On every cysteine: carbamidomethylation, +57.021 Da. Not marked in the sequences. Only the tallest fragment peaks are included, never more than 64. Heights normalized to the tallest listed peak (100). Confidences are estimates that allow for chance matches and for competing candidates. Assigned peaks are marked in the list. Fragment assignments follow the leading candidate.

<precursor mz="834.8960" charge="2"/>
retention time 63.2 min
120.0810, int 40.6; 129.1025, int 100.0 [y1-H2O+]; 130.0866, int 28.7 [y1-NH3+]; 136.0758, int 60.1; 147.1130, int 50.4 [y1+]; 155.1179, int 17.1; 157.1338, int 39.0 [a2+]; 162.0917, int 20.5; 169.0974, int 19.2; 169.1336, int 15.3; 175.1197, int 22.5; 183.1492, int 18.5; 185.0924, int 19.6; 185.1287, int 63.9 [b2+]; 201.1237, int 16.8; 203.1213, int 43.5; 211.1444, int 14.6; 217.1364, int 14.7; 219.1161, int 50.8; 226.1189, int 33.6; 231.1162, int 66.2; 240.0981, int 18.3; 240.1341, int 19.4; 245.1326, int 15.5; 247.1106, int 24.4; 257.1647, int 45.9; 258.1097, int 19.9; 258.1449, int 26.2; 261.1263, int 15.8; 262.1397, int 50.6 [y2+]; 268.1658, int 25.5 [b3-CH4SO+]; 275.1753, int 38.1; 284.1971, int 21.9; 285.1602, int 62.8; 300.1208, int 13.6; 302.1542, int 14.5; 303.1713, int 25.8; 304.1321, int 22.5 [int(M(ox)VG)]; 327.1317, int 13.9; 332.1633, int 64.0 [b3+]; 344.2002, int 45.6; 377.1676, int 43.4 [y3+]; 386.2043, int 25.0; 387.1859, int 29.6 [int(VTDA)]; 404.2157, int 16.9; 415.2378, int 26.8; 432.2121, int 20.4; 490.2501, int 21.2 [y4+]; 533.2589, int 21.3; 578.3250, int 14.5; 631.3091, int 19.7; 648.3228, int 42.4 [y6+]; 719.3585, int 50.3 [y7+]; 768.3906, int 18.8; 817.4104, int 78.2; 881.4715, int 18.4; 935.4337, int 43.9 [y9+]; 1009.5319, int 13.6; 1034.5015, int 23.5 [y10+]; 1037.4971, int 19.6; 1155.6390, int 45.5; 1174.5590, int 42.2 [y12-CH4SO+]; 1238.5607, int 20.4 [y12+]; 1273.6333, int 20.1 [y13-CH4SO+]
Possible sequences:
* ALM(ox)VGM(ox)VTDAGTIDDK	0.99
Modified residues: oxidation on M3 and oxidation on M6
Bonds covered: 11 of 15
Protein match: Membrane lipoprotein TmpC, putative (TDE_1950, Q73LB5)
Residues: 29-44
Species: Treponema denticola

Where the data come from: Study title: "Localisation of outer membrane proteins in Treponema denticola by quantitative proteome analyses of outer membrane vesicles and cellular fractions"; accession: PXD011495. Sample origin: Treponema denticola ATCC 35405. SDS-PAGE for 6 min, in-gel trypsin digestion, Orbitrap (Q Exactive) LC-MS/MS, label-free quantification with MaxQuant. Sample conditions: strain: ATCC 35405. The protein sample was treated with trypsin for digestion. Fragment spectra were generated by HCD and measured on Q Exactive.